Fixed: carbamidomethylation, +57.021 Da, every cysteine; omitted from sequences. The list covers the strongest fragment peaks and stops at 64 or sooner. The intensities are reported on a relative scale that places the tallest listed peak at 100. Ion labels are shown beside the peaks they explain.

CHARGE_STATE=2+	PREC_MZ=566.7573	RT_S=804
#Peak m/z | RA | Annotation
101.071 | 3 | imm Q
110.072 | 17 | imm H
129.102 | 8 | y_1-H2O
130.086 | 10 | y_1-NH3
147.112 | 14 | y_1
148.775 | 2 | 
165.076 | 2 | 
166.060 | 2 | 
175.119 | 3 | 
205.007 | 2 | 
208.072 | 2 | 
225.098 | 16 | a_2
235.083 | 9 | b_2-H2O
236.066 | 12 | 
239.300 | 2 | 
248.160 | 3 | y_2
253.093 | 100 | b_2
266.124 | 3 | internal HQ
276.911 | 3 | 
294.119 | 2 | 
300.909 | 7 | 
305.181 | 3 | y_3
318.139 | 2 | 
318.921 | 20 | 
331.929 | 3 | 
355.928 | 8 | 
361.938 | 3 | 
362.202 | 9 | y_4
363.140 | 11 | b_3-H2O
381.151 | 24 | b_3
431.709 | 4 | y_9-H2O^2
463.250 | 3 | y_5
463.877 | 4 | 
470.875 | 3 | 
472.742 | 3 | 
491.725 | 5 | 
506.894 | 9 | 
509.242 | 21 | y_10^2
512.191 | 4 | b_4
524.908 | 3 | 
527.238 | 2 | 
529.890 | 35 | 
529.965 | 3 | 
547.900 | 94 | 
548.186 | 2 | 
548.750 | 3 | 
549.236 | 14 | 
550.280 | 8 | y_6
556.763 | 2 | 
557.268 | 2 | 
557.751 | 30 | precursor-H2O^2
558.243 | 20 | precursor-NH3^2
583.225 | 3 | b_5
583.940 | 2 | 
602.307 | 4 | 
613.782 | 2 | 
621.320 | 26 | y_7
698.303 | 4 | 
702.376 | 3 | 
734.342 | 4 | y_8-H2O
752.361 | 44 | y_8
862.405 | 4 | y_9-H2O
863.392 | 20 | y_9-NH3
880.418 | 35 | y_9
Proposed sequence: DHQMASTGGTK 99%
Modifications: none; Molecular formula: C44H73N15O18S; Theoretical neutral mass: 1131.4979 Da; Mass error: +1.9 ppm; Bond coverage: 10 of 10; Source protein: Transient receptor potential cation channel subfamily M member 4 (TRPM4, Q8TD43); Protein's organism: Homo sapiens

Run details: The analysed material came from Homo sapiens. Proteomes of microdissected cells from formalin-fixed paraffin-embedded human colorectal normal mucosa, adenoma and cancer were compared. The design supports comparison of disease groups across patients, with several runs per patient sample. Sample details: material: colorectal tissue, microdissected cells (FFPE); clinical group: adenoma. Digestion protease: trypsin. Ions fragmented via HCD.